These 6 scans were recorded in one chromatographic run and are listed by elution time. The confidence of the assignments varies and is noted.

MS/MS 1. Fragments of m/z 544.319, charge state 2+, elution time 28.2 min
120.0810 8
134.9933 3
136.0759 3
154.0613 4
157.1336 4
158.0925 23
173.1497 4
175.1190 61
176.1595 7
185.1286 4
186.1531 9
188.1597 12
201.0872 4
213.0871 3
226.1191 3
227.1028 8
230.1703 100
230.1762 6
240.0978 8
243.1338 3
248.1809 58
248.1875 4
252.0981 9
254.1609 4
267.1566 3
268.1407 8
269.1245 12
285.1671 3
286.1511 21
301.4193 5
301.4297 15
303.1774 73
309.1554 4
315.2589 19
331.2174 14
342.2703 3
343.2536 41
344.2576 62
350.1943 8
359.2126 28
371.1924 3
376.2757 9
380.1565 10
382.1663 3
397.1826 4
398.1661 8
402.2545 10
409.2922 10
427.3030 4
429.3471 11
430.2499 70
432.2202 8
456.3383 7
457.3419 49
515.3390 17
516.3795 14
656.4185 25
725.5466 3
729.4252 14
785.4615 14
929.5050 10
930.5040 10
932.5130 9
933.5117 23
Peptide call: (tmt)-EAIIEQR 0.40 or (tmt)-EALIEQR 0.25
I/L variants: identical fragment masses.
Fragment matches (top candidate):
120.0810 8 n/a
134.9933 3 n/a
136.0759 3 n/a
154.0613 4 n/a
157.1336 4 n/a
158.0925 23 y1-NH3
173.1497 4 n/a
175.1190 61 y1
176.1595 7 n/a
185.1286 4 n/a
186.1531 9 n/a
188.1597 12 n/a
201.0872 4 n/a
213.0871 3 n/a
226.1191 3 n/a
227.1028 8 n/a
230.1703 100 whole tag
230.1762 6 n/a
240.0978 8 n/a
243.1338 3 n/a
248.1809 58 n/a
248.1875 4 n/a
252.0981 9 n/a
254.1609 4 n/a
267.1566 3 n/a
268.1407 8 n/a
269.1245 12 n/a
285.1671 3 y2-H2O
286.1511 21 y2-NH3
301.4193 5 n/a
301.4297 15 n/a
303.1774 73 y2
309.1554 4 n/a
315.2589 19 n/a
331.2174 14 a1
342.2703 3 n/a
343.2536 41 n/a
344.2576 62 n/a
350.1943 8 n/a
359.2126 28 b1
371.1924 3 int. IEQ
376.2757 9 n/a
380.1565 10 n/a
382.1663 3 n/a
397.1826 4 n/a
398.1661 8 n/a
402.2545 10 a2
409.2922 10 n/a
427.3030 4 n/a
429.3471 11 n/a
430.2499 70 b2
432.2202 8 y3
456.3383 7 n/a
457.3419 49 n/a
515.3390 17 a3
516.3795 14 n/a
656.4185 25 b4
725.5466 3 n/a
729.4252 14 y6
785.4615 14 b5
929.5050 10 n/a
930.5040 10 n/a
932.5130 9 n/a
933.5117 23 n/a

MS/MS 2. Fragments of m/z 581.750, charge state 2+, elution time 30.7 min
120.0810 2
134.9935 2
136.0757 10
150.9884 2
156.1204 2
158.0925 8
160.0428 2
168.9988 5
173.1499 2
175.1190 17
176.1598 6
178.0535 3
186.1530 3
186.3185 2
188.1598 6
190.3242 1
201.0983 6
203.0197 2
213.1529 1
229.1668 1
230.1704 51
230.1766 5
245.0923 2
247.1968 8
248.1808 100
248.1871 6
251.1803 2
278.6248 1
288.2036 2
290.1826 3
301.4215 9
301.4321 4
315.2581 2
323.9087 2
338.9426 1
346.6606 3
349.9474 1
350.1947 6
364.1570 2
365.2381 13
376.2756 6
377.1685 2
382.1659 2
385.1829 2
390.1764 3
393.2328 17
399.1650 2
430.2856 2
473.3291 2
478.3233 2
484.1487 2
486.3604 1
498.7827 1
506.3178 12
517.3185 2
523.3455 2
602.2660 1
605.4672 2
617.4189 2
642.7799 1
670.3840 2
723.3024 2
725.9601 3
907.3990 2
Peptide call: no reliable match

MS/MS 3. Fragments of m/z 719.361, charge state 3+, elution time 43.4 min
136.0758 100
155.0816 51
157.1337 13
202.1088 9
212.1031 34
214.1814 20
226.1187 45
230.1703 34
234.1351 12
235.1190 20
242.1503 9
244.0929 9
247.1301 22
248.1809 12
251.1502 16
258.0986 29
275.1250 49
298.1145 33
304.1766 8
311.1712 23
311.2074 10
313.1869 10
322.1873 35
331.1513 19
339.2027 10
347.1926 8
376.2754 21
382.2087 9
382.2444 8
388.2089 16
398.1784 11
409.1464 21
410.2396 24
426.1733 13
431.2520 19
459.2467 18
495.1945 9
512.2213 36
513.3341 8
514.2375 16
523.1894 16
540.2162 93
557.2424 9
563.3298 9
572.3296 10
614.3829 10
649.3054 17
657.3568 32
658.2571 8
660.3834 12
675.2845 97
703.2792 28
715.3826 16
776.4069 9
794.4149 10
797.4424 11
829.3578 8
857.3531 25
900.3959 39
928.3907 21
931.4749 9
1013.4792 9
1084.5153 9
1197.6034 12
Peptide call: no reliable match

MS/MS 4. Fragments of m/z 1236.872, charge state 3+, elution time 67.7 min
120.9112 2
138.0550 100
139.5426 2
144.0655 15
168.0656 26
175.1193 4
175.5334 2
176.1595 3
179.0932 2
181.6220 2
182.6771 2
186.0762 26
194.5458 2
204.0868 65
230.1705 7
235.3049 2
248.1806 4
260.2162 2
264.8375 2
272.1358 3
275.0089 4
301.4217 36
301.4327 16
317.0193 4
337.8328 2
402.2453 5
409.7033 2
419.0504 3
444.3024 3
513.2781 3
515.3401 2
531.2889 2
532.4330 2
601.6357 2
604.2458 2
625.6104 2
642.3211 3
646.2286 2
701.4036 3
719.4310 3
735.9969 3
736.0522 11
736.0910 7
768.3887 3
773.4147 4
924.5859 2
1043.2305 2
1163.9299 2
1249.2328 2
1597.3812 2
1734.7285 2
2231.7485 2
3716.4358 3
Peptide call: unassigned

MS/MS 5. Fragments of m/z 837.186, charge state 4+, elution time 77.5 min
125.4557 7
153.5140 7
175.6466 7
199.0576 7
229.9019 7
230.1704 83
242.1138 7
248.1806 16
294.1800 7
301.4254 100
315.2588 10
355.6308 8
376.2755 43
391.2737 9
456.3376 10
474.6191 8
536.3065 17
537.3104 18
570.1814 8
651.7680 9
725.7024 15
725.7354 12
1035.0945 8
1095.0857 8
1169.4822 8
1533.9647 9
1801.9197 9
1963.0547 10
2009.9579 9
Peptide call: no peptide assigned

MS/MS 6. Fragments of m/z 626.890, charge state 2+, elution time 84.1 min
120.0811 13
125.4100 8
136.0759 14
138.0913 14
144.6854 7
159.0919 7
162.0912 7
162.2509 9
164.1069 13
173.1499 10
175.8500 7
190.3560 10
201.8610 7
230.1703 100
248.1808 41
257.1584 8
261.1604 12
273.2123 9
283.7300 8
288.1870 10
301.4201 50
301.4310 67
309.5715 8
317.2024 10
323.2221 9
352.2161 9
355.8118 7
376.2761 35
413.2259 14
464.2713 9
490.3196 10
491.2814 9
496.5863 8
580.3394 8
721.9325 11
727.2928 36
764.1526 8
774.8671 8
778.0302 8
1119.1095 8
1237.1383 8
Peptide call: not identified

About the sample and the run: The origin of the sample is Mus musculus. Conditions of this sample: run type: fraction series; material: hippocampus; time: 12 months of age; extract: RIPA-insoluble fraction (8 M urea, 2% SDS); tmt mix: wild type and N40K transgenic; fraction: 25. Proteins were subjected to digestion with trypsin. Acquisition: HCD on Q Exactive HF.